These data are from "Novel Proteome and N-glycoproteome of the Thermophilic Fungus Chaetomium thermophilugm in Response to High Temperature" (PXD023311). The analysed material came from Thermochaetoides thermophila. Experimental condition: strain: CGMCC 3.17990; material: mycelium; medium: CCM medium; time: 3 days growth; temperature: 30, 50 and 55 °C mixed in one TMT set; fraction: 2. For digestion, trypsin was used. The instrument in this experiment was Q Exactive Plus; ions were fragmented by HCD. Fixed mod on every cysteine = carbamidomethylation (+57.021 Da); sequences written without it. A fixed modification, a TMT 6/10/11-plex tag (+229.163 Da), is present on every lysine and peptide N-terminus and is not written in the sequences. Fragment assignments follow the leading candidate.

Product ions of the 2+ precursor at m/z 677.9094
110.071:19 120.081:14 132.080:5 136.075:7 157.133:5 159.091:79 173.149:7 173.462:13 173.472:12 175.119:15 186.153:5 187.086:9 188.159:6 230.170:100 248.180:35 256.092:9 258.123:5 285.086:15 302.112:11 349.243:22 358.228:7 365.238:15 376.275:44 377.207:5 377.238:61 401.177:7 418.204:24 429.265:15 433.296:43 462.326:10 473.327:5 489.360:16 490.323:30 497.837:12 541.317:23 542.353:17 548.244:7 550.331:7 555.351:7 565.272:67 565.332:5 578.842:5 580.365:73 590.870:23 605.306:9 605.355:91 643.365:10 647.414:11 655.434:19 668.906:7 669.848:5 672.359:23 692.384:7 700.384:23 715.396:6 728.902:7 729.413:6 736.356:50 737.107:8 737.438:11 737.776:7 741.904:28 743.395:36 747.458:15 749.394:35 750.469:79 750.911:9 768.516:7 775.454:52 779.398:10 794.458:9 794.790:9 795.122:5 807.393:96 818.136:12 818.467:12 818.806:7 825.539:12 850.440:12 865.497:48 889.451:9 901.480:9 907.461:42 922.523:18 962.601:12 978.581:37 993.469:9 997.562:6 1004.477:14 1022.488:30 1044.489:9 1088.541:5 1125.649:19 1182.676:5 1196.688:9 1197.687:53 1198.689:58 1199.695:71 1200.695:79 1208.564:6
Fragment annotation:
immonium F: 120.081
intact tag: 230.170
a1+: 349.243
y1+: 376.275
b1+: 377.238
y2+: 433.296
a2+: 462.326
b2+: 490.323
y3+: 580.365
b3+: 605.355
prec-H2O++: 668.906
a5+: 747.458
y5+: 750.469
b5+: 775.454
y6+: 865.497
b6+: 922.523
y7+: 978.581
Candidate sequences:
#1 FIDAVFGK	confident
Mods: only the fixed ones | Molecular formula: C60[13C]8H105N11[15N]2O15 | Precursor error: -1.5 ppm | Backbone bonds with an ion: 6 of 7 | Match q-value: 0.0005 | Protein: Putative rho1 guanine nucleotide exchange factor (CTHT_0013450, G0S1F9) | Stretches of unproven order: A4-V5